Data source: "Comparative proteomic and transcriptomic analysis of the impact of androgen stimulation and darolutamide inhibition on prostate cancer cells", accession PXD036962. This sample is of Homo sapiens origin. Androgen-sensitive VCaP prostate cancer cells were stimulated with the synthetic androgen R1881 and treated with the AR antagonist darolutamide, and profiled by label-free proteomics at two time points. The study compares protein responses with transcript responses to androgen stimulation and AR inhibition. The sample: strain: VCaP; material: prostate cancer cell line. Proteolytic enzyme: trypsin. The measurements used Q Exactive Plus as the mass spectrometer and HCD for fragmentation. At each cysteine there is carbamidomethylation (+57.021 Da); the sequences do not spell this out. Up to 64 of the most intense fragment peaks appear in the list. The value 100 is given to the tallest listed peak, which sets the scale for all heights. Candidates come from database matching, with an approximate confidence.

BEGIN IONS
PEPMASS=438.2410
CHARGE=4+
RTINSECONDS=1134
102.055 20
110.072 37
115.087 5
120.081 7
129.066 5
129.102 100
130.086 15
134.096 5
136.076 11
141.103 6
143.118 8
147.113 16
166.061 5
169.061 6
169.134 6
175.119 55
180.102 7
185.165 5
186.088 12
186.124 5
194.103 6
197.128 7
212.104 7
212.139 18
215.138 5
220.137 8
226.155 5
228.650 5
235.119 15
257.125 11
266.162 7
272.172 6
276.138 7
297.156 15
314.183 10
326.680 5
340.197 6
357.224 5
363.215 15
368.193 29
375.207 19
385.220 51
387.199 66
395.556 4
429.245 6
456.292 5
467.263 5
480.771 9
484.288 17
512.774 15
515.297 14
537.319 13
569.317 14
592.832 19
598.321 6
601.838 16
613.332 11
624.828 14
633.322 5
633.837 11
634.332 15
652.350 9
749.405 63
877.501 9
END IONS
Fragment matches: [(175.12, "y1 +R"), (387.20, "y3 +PD"), (194.10, "y3++"), (515.30, "y4 +K"), (652.35, "y5 +H"), (326.68, "y5++"), (749.41, "y6 +P"), (375.21, "y6++"), (877.50, "y7 +K"), (512.77, "y8++ +M[Oxidation]"), (569.32, "y9++ +L"), (633.84, "y10++ +E"), (186.12, "b2 +KG"), (314.18, "b3 +Q"), (385.22, "b4 +A"), (484.29, "b5 +V"), (613.33, "b6 +E"), (480.77, "y8-CH4SO++"), (537.32, "y9-CH4SO++"), (601.84, "y10-CH4SO++"), (624.83, "y10-H2O++"), (297.16, "b3-NH3"), (368.19, "b4-NH3"), (467.26, "b5-NH3"), (357.22, "a4"), (456.29, "a5"), (186.09, "internal GQ"), (226.16, "internal KP"), (235.12, "internal PH"), (257.13, "internal GQA"), (266.16, "internal HK"), (276.14, "internal M[Oxidation]K"), (363.22, "internal KPH"), (102.06, "immonium E"), (110.07, "immonium H")]
Possible identities:
1) KGQAVELM[Oxidation]KPHKPDR	0.99
Mods: oxidation on M8; Elemental formula: C75H128N24O22S; Precursor error: -0.4 ppm; Explained intensity: 66%; Bond coverage: 12 of 14; Species: Homo sapiens; Order not fixed by the main ion series: K1-G2, P13-D14